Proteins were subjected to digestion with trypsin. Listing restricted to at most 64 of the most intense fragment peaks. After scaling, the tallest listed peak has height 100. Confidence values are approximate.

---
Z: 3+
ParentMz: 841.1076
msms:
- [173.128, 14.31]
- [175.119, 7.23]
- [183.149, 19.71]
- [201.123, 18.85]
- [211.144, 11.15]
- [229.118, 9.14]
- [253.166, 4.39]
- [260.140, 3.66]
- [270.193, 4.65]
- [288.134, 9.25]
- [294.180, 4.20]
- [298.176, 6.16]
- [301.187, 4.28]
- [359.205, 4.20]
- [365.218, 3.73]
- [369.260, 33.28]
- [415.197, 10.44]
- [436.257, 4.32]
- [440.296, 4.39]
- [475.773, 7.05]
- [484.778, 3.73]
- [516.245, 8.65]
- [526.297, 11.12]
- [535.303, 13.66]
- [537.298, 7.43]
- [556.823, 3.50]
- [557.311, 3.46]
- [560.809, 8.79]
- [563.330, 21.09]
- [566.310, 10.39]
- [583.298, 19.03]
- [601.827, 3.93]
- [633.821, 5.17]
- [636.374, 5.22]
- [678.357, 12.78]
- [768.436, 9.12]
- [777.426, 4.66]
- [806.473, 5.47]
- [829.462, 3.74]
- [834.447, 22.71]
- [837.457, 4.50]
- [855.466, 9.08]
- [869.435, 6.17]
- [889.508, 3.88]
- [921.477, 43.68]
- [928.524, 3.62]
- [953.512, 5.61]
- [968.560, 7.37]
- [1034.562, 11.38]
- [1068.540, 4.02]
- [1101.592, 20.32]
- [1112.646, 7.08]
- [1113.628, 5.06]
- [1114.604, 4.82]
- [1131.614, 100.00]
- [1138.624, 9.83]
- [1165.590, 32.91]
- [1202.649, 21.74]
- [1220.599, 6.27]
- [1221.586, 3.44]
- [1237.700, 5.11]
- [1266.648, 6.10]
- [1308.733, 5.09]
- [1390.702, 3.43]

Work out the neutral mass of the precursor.
That works out to 2520.301 Da: (m/z − 1.00728) × 3.

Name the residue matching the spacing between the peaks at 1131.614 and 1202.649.
The spacing of 71.035 matches alanine (A), whose residue mass is 71.037.

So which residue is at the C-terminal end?
It is arginine (R).

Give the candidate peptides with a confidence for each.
{"VLRPGSSASLTC[Trioxidation]VAPLSGVDFQLR": "90%"}

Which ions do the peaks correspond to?
- internal-SL-CO, 173.13
- y1, 175.12
- internal-PL-CO, 183.15
- internal-SL, 201.12
- internal-PL, 211.14
- b5-H2O²⁺, 253.17
- y2-H2O, 270.19
- internal-PLS, 298.18
- b3, 369.26
- b10-H2O²⁺, 475.77
- b10²⁺, 484.78
- b11-H2O²⁺, 526.30
- b11²⁺, 535.30
- y10-H2O²⁺, 557.31
- y4, 563.33
- y10²⁺, 566.31
- y11²⁺, 601.83
- y5, 678.36
- b8, 768.44
- y6, 777.43
- y7, 834.45
- b9-H2O, 837.46
- b9, 855.47
- y8, 921.48
- b10, 968.56
- y9, 1034.56
- y10, 1131.61
- b23-NH3²⁺, 1165.59
- y11, 1202.65
- b12, 1220.60
- b14, 1390.70